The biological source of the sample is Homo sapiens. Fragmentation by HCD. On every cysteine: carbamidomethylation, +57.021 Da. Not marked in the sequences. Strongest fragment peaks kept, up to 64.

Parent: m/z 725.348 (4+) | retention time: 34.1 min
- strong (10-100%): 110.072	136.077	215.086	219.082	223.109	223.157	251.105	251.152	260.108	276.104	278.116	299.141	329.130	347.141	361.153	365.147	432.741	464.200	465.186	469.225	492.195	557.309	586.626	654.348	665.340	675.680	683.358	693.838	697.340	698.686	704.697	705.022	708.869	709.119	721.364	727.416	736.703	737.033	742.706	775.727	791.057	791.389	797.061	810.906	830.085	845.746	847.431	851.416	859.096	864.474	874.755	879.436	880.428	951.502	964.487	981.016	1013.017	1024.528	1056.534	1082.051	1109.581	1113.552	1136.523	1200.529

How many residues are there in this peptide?
It has 27 residues.

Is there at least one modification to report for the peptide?
Affirmative: oxidation on M16.

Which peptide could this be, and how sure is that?
AGMSYYNSPGLHVQHM[+15.9949]GTSHGITRPSP
ID confidence: secure, 99%

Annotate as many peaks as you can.
immonium H	110.072
immonium Y	136.077
internal-MS	219.082
internal-SY-CO	223.109
internal-LH-CO	223.157
internal-SY	251.105
internal-LH	251.152
b3	260.108
internal-GMS	276.104
internal-YN	278.116
b4-H2O	329.130
b4	347.141
internal-YNS	365.147
y8 2+	432.741
b5-H2O	492.195
y5	557.309
y16 3+	586.626
y13-CH4SO 2+	665.340
y19 3+	675.680
y13 2+	697.340
y20 3+	704.697
y7	727.416
y21 3+	742.706
y22 3+	797.061
y15 2+	810.906
y16-CH4SO 2+	847.431
y23 3+	851.416
y8	864.474
y16 2+	879.436
y24 3+	880.428
y9	951.502
y18 2+	964.487
y19-CH4SO 2+	981.016
y19 2+	1013.017
y20-CH4SO 2+	1024.528
y20 2+	1056.534
y11	1109.581
y21 2+	1113.552

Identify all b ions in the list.
b3 and b4.